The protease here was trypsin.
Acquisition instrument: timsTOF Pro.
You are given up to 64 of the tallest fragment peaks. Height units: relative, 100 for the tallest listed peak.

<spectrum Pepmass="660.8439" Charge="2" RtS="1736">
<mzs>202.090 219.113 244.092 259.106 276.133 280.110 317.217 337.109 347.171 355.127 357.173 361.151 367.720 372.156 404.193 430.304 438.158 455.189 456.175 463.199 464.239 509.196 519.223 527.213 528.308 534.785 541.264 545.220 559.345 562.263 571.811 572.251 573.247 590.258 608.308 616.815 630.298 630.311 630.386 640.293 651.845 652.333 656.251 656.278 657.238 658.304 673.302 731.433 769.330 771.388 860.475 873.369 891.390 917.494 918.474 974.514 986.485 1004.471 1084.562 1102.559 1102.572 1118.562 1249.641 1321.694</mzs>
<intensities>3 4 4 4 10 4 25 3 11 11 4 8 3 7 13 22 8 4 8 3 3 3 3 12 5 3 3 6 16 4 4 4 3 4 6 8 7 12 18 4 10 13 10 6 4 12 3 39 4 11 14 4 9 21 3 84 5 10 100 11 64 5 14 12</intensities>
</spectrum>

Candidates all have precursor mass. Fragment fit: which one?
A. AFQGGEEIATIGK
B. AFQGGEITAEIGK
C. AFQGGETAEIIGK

Choose C, AFQGGETAEIIGK.

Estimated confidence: almost certain, 99%
Peaks accounted for:
| m/z | ion |
|---|---|
| 1084.562 | y11-H2O |
| 974.514 | y10 |
| 1102.572 | y11 |
| 731.433 | y7 |
| 317.217 | y3 |
| 430.304 | y4 |
| 917.494 | y9 |
| 630.386 | y6 |
| 559.345 | y5 |
| 860.475 | y8 |
| 1249.641 | y12 |
| 404.193 | b4 |
| 652.333 | p-NH3++ |
| 347.171 | b3 |
| 276.133 | int(FQ) |
| 1004.471 | b10 |
| 651.845 | p-H2O++ |
| 891.390 | b9 |
| 616.815 | y12-NH3++ |
| 873.369 | b9-H2O |
| 219.113 | b2 |
| 590.258 | b6 |
| 244.092 | int(GGE) |
| 562.263 | a6 |
| 572.251 | b6-H2O |
| 673.302 | b7-H2O |